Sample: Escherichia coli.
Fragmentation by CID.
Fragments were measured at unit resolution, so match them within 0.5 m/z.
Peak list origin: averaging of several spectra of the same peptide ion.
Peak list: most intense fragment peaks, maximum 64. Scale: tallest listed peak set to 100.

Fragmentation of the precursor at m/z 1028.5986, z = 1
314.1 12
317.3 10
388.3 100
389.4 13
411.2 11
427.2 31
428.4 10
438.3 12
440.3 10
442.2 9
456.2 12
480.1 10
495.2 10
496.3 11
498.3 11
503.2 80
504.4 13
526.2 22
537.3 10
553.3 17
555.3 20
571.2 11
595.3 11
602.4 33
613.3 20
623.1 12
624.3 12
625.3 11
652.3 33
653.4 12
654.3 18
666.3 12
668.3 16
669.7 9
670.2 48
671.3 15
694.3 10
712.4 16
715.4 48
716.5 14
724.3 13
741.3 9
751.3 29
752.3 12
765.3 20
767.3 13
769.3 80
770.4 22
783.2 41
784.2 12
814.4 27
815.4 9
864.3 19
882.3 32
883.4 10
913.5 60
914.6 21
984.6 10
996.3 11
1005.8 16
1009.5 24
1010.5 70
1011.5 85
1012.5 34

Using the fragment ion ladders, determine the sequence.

The precursor, m/z 1028.5986 with charge state 1+, has neutral mass 1027.591 Da.

The y series is read from the C-terminus and starts from water plus a proton (19.018):
y? 388.3: +369.3 = residues not identified by this step
y? 503.2: +114.9 = D
y? 602.4: +99.2 = V
y? 715.4: +113.0 = L/I
y? 814.4: +99.0 = V
y? 913.5: +99.1 = V
The whole peptide (MH+) lies 115.1 above the last y ion, matching D

From a start of one proton (1.007), the b ions read from the N-terminal end:
b? 314.1: +313.1 = residues not identified by this step
b? 427.2: +113.1 = L/I
b? 526.2: +99.0 = V
b? 712.4: +186.2 = a gap that fits W, or A + D, or E + G, or S + V (order open)
b? 769.3: +56.9 = G
b? 882.3: +113.0 = L/I
From the end of the b ladder to the whole peptide (MH+, less water): 128.3 = K/Q

Between the cleavages of b 712.4 and y 388.3, by the precursor mass: 71.1 = A

With a calculated mass of 1027.591 Da, DVVLVDAGLK is the matched peptide. The mass differences alone cannot distinguish L from I or K from Q.

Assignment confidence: near certain
Labelled peaks:
314.1: b3
388.3: y4
389.4: y4 isotope
427.2: b4
428.4: b4 isotope
498.3: a5
503.2: y5
504.4: y5 isotope
526.2: b5
602.4: y6
613.3: a6
694.3: b7-H2O
712.4: b7
715.4: y7
716.5: y7 isotope
741.3: a8
751.3: b8-H2O
752.3: b8-H2O isotope
769.3: b8
770.4: b8 isotope
814.4: y8
815.4: y8 isotope
882.3: b9
883.4: b9 isotope
913.5: y9
914.6: y9 isotope
1010.5: prec-H2O
1011.5: prec-NH3